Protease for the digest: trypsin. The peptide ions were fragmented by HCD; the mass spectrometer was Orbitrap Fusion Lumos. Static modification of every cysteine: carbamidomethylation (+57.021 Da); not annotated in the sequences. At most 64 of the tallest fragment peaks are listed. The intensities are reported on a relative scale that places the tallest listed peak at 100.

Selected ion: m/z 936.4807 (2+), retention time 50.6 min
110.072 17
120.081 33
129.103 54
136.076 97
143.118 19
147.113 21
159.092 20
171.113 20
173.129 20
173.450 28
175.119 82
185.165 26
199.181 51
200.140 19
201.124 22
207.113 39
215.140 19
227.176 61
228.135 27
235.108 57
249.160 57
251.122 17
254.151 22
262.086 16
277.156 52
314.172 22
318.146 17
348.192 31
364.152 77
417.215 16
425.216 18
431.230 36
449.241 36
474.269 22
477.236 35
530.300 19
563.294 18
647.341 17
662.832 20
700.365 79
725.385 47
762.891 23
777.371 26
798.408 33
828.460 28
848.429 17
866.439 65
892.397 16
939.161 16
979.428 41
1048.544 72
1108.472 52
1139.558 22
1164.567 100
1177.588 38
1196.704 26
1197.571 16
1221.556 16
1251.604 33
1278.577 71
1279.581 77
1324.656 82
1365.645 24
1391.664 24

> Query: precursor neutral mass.
Taking the proton mass 1.00728 off the m/z and then multiplying by 2 gives 1870.947 Da.

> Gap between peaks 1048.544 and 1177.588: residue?
Gap: 129.044 | Match: glutamate (E) | Residue mass: 129.043

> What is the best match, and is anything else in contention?
LYATVFEGYKPEGLER [99%]

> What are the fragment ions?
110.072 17 n/a
120.081 33 Imm-F
129.103 54 n/a
136.076 97 Imm-Y
143.118 19 n/a
147.113 21 n/a
159.092 20 n/a
171.113 20 n/a
173.129 20 n/a
173.450 28 n/a
175.119 82 y1
185.165 26 n/a
199.181 51 n/a
200.140 19 n/a
201.124 22 n/a
207.113 39 n/a
215.140 19 n/a
227.176 61 n/a
228.135 27 n/a
235.108 57 n/a
249.160 57 a2
251.122 17 n/a
254.151 22 n/a
262.086 16 n/a
277.156 52 b2
314.172 22 n/a
318.146 17 n/a
348.192 31 b3
364.152 77 n/a
417.215 16 n/a
425.216 18 n/a
431.230 36 b4-H2O
449.241 36 b4
474.269 22 y4
477.236 35 internal-TVFE
530.300 19 b5-H2O
563.294 18 n/a
647.341 17 n/a
662.832 20 y11++
700.365 79 y6
725.385 47 n/a
762.891 23 y13++
777.371 26 n/a
798.408 33 y14++
828.460 28 y7
848.429 17 n/a
866.439 65 n/a
892.397 16 n/a
939.161 16 n/a
979.428 41 n/a
1048.544 72 y9
1108.472 52 n/a
1139.558 22 n/a
1164.567 100 n/a
1177.588 38 y10
1196.704 26 n/a
1197.571 16 n/a
1221.556 16 n/a
1251.604 33 n/a
1278.577 71 n/a
1279.581 77 n/a
1324.656 82 y11
1365.645 24 n/a
1391.664 24 n/a

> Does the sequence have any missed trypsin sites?
It has none.

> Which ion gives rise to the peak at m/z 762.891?
Peak at m/z 762.891, assigned y13++: the last 13 residues (TVFEGYKPEGLER), charge 2+.

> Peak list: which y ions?
y1, y4, y6, y7, y9, y10, y11, y13 and y14.

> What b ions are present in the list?
b2, b3 and b4.